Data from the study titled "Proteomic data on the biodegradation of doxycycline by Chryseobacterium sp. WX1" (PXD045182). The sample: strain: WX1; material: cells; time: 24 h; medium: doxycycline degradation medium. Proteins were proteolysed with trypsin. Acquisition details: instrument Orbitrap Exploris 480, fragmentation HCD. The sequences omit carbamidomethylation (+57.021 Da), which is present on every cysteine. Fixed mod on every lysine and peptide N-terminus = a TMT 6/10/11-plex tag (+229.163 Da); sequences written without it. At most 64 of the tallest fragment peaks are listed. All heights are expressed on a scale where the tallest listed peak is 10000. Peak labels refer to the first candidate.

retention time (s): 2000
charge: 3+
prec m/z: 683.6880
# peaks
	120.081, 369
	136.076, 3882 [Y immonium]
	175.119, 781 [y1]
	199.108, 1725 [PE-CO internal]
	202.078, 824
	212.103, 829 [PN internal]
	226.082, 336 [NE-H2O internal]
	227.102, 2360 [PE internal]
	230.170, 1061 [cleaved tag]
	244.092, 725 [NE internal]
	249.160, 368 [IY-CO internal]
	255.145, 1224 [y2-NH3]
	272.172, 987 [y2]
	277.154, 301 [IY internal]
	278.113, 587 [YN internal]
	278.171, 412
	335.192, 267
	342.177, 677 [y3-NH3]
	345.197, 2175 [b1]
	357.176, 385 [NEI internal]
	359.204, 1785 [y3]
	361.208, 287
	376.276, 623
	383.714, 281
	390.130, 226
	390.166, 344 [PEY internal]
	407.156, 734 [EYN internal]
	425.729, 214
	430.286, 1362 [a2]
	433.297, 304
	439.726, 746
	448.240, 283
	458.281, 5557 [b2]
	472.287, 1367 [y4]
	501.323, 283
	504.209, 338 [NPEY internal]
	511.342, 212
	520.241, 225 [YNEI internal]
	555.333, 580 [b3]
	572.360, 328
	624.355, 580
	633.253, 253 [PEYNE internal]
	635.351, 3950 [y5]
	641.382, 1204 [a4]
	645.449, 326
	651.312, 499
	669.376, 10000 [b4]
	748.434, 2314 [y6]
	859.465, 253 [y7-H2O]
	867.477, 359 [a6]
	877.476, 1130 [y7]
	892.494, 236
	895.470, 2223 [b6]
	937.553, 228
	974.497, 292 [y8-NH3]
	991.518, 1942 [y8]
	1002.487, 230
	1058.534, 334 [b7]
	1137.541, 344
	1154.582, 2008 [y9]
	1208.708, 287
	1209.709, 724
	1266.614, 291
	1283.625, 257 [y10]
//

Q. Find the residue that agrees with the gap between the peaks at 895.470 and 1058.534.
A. A residue mass of 163.063, that of tyrosine (Y), matches the observed gap of 163.064.

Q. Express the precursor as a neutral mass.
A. In daltons, 2048.042, from (m/z − 1.00728) × 3.

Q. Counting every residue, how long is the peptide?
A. Residues: 15.

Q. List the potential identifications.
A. DIPNPEYNEIYISPR
Probability correct: 99%

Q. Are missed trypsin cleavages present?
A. No missed cleavages.

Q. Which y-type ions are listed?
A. y1, y2, y3, y4, y5, y6, y7, y8, y9 and y10.